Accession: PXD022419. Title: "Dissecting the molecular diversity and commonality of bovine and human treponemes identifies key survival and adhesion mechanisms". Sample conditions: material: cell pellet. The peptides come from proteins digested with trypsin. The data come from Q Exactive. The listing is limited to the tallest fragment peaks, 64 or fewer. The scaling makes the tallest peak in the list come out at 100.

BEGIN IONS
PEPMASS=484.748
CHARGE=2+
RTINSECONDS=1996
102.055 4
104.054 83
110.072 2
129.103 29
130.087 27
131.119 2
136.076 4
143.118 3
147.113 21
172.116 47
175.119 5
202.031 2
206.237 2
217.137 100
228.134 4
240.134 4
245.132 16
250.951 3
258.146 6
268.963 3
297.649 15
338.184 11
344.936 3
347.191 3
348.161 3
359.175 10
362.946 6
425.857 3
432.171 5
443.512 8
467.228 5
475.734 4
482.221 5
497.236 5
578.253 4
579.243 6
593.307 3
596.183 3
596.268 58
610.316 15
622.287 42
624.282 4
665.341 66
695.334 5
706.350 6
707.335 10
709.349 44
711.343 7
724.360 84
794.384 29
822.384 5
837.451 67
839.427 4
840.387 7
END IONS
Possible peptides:
#1 MLNLQAEK with a sodium ion in place of a proton (+21.982 Da); the site is not settled	probable
From protein: Lipoprotein (HMPREF9195_00857, A0AA87NMN1)
Location: 68-75
Neutral mass: 967.481 Da
Labelled peaks: 147.11 is y1+ | 497.24 is y4+ | 610.32 is y5+ | 724.36 is y6+ | 837.45 is y7+ | 245.13 is b2+ | 359.18 is b3+ | 822.38 is b7+ | 129.10 is y1-H2O+ | 130.09 is y1-NH3+ | 706.35 is y6-H2O+ | 707.34 is y6-NH3+ | 217.14 is a2+ | 794.38 is a7+ | 475.73 is p-H2O++ | 228.13 is int. LN | 104.05 is M immonium